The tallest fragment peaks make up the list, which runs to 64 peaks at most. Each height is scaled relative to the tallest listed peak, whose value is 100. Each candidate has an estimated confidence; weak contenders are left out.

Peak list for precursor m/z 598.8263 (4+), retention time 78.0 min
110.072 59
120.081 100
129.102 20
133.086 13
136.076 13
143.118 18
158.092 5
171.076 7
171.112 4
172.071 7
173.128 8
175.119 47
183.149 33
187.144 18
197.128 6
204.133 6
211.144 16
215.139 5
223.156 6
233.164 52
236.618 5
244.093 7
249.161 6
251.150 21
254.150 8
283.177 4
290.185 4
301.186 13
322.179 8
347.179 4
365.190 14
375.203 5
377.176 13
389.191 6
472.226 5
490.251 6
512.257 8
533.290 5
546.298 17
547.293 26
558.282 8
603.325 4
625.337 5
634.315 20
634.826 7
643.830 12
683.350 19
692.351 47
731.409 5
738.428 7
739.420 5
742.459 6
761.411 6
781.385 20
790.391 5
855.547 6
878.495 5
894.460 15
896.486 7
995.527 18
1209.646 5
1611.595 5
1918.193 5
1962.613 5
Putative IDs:
1. LFNLHLASLPPGHTLFSGISDR (99%)
Modifications: none
Theoretical neutral mass: 2391.2699 Da
From protein: DNA-directed RNA polymerase III subunit RPC5 (POLR3E, Q9NVU0)
Protein positions: 584-605
Taxon: Homo sapiens
Neutral mass: 2391.276 Da
Residues the ladder does not order: L1-N3, L4-H5, A7-S8, P11-H13, G18-I19, S20-D21
Matched peaks: 175.119 (y1 +R); 377.176 (y3 +SD); 547.293 (y5 +GI); 634.315 (y6 +S); 781.385 (y7 +F); 894.460 (y8 +L); 995.527 (y9 +T); 643.830 (y12²⁺ +PGH); 692.351 (y13²⁺ +P); 375.203 (b3 +LFN); 625.337 (b5 +LH); 738.428 (b6 +L); 896.486 (b8 +AS); 158.092 (y1-NH3); 558.282 (y10-NH3²⁺); 634.826 (y12-H2O²⁺); 683.350 (y13-H2O²⁺); 878.495 (b8-H2O); 233.164 (a2); 143.118 (GI-CO internal); 171.112 (GI internal); 183.149 (LP-CO internal); 187.144 (TL-CO internal); 197.128 (TL-H2O internal); 211.144 (LP internal); 215.139 (TL internal); 223.156 (LH-CO internal); 251.150 (LH internal); 365.190 (NLH internal); 389.191 (PPGH internal); 512.257 (FNLH internal); 603.325 (PPGHTL internal); 110.072 (imm. H); 120.081 (imm. F)

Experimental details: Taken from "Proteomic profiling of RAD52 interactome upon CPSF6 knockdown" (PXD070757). Species: Homo sapiens. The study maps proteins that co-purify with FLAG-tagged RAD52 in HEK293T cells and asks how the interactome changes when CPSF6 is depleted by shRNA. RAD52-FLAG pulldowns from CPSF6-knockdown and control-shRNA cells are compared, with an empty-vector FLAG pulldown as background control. Recorded for this sample: strain: HEK293T; material: cells; genotype: control shRNA; treatment: RAD52-FLAG bait; extract: anti-FLAG immunoprecipitation. Peptides were produced with trypsin as the protease. MS/MS on Q Exactive, fragmentation by HCD.